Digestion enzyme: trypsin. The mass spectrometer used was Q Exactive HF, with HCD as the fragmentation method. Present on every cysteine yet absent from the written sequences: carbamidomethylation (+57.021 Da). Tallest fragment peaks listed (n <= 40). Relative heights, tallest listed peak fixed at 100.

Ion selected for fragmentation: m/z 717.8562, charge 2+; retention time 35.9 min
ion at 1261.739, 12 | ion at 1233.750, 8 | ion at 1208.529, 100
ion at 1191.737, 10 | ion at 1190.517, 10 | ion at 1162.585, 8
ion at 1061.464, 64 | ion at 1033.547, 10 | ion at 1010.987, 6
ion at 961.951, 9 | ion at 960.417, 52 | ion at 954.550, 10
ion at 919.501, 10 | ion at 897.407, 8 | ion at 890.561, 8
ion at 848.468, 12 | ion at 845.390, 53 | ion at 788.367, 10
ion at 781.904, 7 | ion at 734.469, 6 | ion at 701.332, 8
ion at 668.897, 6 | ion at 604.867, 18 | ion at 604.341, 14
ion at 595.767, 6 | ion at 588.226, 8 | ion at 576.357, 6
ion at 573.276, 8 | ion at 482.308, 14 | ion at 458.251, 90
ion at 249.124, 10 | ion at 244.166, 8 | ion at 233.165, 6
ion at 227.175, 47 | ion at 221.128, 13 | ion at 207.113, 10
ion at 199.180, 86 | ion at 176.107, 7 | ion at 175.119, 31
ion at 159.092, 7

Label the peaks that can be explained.
mz,ion
159.092,imm W
175.119,y1
199.180,a2
221.128,internal-FT-CO
227.175,b2
249.124,internal-FT
458.251,y3
573.276,y4
595.767,y10-H2O^2+
960.417,y8
1061.464,y9
1190.517,y10-H2O
1208.529,y10

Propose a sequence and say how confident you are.
IIFTNGSEDPWR
Est. probability: 0.99
Not ruled out: none